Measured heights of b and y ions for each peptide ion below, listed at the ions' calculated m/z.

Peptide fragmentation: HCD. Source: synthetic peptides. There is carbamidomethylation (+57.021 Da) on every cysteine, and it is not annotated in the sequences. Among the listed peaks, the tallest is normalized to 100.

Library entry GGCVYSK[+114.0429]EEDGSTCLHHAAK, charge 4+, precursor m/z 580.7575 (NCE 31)
115.050 ... 27 <b2>
147.113 ... 33 <y1>
218.150 ... 21 <y2>
275.081 ... 100 <b3>
282.156 ... 5 <y5 2+>
289.187 ... 20 <y3>
338.698 ... 4 <y6 2+>
374.149 ... 13 <b4>
418.713 ... 7 <y7 2+>
426.246 ... 30 <y4>
469.237 ... 15 <y8 2+>
512.753 ... 9 <y9 2+>
541.264 ... 56 <y10 2+>
563.305 ... 33 <y5>
566.262 ... 22 <y14 3+>
595.272 ... 26 <y15 3+>
598.777 ... 58 <y11 2+>
649.627 ... 44 <y16 3+>
663.299 ... 44 <y12 2+>
676.389 ... 13 <y6>
682.650 ... 11 <y17 3+>
727.820 ... 53 <y13 2+>
836.420 ... 20 <y7>
848.889 ... 15 <y14 2+>
866.383 ... 10 <b7>
892.405 ... 42 <y15 2+>
937.467 ... 15 <y8>
973.937 ... 15 <y16 2+>
1081.521 ... 8 <y10>

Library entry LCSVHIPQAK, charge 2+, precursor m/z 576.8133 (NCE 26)
147.113 ... 19 <y1>
218.150 ... 12 <y2>
274.122 ... 38 <b2>
361.154 ... 6 <b3>
440.256 ... 6 <y8 2+>
443.261 ... 100 <y4>
468.242 ... 3 <b8 2+>
520.271 ... 69 <y9 2+>
556.345 ... 28 <y5>
597.281 ... 28 <b5>
693.404 ... 44 <y6>
710.365 ... 62 <b6>
792.473 ... 12 <y7>
879.505 ... 59 <y8>
935.477 ... 12 <b8>
1006.514 ... 19 <b9>

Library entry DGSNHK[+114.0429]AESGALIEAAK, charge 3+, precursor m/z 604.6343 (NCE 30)
147.113 ... 37 <y1>
173.056 ... 20 <b2>
218.150 ... 22 <y2>
289.187 ... 29 <y3>
322.703 ... 7 <y6 2+>
412.686 ... 25 <b7 2+>
418.230 ... 73 <y4>
477.207 ... 28 <b8 2+>
511.190 ... 12 <b5>
520.723 ... 17 <b9 2+>
531.314 ... 90 <y5>
549.234 ... 11 <b10 2+>
584.753 ... 36 <b11 2+>
641.295 ... 25 <b12 2+>
644.398 ... 75 <y6>
651.357 ... 10 <y12 2+>
697.837 ... 9 <b13 2+>
715.435 ... 40 <y7>
719.886 ... 23 <y13 2+>
753.327 ... 14 <b6>
772.456 ... 86 <y8>
776.908 ... 9 <y14 2+>
820.424 ... 16 <y15 2+>
824.365 ... 17 <b7>
859.488 ... 100 <y9>
953.407 ... 22 <b8>
988.531 ... 28 <y10>
1059.568 ... 12 <y11>
1168.498 ... 11 <b11>